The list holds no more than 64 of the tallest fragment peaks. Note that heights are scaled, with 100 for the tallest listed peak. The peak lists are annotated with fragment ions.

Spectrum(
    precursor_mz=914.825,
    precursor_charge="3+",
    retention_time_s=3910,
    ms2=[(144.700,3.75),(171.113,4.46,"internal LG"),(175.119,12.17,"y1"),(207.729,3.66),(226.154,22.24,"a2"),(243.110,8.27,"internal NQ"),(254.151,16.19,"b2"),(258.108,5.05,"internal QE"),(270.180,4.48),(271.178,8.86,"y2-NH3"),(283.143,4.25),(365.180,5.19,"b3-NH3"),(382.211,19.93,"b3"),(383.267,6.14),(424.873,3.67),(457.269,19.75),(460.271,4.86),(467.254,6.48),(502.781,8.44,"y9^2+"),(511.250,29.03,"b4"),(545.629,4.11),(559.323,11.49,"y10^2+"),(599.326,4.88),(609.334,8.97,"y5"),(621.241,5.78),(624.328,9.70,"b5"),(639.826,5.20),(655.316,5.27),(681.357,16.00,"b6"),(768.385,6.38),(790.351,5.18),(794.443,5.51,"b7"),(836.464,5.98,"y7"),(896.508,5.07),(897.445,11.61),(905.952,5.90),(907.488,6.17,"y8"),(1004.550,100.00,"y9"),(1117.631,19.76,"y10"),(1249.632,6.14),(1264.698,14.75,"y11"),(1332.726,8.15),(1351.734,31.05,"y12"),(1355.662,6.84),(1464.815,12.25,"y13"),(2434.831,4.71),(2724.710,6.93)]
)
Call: [Delta:H(2)C(2)]-NLQELGLNQNQLSFLPANLFSSLR
ID confidence: 90%
Explained intensity: 72%
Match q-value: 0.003
Protein: Platelet glycoprotein V (Gp5, O08742)
Protein positions: 147-170
Taxon: Mus musculus
Precursor neutral mass: 2741.453 Da
Order taken from the database: N1-L2, N8-Q11, N18-L19, F20-L23

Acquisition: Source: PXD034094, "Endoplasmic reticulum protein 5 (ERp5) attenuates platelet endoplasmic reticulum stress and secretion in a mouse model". Sample organism: Mus musculus. Sample conditions: genotype: wild type; material: platelet releasate; treatment: thrombin 0.5 U/ml; time: 5 min; sex: male. Protein cleavage by trypsin. Acquisition: HCD on Q Exactive HF.